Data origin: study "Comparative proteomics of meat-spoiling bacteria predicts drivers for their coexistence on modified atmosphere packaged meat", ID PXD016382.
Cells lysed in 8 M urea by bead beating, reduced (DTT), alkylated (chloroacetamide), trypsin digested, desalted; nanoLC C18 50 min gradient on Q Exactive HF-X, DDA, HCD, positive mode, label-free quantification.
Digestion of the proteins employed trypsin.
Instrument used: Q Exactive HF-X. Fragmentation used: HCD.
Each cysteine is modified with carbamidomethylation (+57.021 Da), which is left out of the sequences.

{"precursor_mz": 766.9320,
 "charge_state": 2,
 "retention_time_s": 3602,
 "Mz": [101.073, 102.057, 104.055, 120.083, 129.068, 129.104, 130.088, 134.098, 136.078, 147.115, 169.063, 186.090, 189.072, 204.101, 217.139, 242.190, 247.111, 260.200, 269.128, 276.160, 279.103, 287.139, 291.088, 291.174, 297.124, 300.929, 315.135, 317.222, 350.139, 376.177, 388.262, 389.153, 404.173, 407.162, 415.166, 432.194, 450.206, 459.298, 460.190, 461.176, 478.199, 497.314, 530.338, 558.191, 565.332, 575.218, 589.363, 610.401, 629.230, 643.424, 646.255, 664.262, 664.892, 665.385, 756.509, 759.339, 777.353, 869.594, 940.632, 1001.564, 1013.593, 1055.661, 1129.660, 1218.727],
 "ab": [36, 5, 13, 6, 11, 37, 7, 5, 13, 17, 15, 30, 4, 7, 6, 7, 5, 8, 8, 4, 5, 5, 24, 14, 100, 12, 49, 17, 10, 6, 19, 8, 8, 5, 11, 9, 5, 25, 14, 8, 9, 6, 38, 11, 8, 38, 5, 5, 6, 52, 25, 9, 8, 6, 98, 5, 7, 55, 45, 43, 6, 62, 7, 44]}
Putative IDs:
#1 EGQYDAIILAAAGLK (99%)
Formula: C69H113N17O22
Theoretical neutral mass: 1531.8246 Da
Error: +16.2 ppm
Explained intensity: 79%
Cleavages seen: 12 of 14
Protein: Porphobilinogen deaminase (hemC, A0A1D2LKC4)
Residues: 160-174
Protein's organism: Brochothrix thermosphacta
Measured neutral mass: 1531.849 Da
Order not shown by the fragments: E1-Q3
Peak annotations:
101.073: imm(Q)
102.057: a1
129.068: internal AG
129.104: y1-18
130.088: y1-17
136.078: imm(Y)
147.115: y1
169.063: b2-18
186.090: internal GQ
242.190: y2-18
260.200: y2
279.103: internal YD
287.139: a3
297.124: b3-18
315.135: b3
317.222: y3
350.139: internal YDA
388.262: y4
407.162: internal QYD
450.206: a4
459.298: y5
460.190: b4-18
461.176: b4-17
478.199: b4
530.338: y6
575.218: b5-18
643.424: y7
646.255: b6-18
664.262: b6
664.892: y13-18^2
665.385: y13-17^2
756.509: y8
759.339: b7-18
777.353: b7
869.594: y9
940.632: y10
1055.661: y11
1218.727: y12